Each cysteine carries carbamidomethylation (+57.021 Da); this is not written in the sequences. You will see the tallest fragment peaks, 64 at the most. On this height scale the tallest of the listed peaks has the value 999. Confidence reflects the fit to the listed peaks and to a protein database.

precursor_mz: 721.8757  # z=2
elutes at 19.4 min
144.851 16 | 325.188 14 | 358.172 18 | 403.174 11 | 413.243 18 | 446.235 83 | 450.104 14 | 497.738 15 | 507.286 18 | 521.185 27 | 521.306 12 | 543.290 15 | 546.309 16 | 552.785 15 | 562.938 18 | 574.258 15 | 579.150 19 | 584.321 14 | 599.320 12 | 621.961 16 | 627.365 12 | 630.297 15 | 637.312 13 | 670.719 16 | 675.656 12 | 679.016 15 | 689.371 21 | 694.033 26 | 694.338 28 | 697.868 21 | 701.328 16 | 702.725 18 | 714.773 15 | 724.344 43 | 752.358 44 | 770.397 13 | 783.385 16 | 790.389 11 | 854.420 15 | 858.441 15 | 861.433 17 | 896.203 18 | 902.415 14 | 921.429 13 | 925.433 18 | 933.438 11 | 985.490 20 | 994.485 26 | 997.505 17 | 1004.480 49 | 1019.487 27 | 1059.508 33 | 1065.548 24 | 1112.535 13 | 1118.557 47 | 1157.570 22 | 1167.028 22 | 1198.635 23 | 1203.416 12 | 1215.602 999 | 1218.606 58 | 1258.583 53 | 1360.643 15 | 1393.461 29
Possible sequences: {"NIPVTQNMVPSSR": "tentative, 40%"}
Fragment matches:
b3 325.188
y4 446.235
b5-18 507.286
y7 790.389
b9 997.505
y9 1019.487
y10 1118.557
y11 1215.602

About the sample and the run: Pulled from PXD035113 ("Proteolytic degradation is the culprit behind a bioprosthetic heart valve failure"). Species of origin: Homo sapiens. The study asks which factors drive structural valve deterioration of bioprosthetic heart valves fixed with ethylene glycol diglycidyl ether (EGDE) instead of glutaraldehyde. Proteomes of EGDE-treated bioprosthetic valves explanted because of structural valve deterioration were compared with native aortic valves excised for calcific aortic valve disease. Leaflet tissue homogenised in T-PER with protease inhibitors, acetone precipitation, urea, DTT/iodoacetamide, trypsin digestion, C18 ZipTip desalting; nanoUHPLC C18 (Bruker Fifteen column), timsTOF Pro DDA-PASEF, positive mode. enzyme=trypsin.